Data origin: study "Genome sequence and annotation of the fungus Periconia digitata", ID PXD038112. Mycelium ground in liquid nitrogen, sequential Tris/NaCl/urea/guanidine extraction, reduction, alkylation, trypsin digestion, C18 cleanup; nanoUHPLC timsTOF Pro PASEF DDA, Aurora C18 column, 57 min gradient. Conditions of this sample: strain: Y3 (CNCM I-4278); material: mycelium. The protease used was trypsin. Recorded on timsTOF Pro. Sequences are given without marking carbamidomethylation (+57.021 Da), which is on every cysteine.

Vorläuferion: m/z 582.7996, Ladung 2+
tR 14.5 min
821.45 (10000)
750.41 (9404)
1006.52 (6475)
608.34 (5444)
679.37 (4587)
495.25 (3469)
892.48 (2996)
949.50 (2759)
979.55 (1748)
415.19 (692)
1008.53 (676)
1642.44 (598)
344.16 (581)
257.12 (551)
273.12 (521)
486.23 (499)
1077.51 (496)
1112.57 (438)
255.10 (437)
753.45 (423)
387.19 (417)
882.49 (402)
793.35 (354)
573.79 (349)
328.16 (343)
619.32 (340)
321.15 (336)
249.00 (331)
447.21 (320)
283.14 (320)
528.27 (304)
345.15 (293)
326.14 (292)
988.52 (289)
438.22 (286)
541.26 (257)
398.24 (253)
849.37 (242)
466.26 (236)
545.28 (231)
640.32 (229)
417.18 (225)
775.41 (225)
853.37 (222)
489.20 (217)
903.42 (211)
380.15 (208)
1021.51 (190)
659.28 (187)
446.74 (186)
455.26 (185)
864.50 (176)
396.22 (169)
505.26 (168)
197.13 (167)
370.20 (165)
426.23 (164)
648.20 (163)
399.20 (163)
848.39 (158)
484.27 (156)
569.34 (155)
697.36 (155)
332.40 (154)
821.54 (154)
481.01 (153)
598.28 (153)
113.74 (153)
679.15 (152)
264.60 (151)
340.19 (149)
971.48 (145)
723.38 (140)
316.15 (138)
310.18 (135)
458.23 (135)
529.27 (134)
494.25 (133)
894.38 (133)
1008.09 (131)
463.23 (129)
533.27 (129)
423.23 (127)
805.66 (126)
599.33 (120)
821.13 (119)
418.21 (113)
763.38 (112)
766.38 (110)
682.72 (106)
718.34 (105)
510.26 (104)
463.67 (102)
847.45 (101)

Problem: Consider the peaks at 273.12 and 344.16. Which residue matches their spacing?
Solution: Gap: 71.04 | Match: alanine (A) | Residue mass: 71.04

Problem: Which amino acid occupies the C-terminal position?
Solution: K, lysine.

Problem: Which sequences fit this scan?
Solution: SAGGAAAAIGGAYK
How sure: 0.99

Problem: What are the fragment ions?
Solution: y9 (821.45), y8 (750.41), y12 (1006.52), y6 (608.34), y7 (679.37), y5 (495.25), y10 (892.48), y11 (949.50), b6 (415.19), b5 (344.16), b4 (273.12), b7 (486.23), b4-H2O (255.10), a6 (387.19), p-H2O 2+ (573.79), b5-H2O (326.14), y4 (438.22), y10 2+ (446.74), y7 2+ (340.19), y2 (310.18), b11-H2O (766.38)

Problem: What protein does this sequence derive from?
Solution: Uncharacterized protein (PDIGIT_LOCUS10659, A0A9W4UJW8), residues 13 to 26.

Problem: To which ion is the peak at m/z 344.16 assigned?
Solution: Peak at m/z 344.16, assigned b5: the first 5 residues (SAGGA), charge 1+.

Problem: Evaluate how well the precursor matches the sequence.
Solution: Theoretical m/z 582.8040; mass error -7.6 ppm.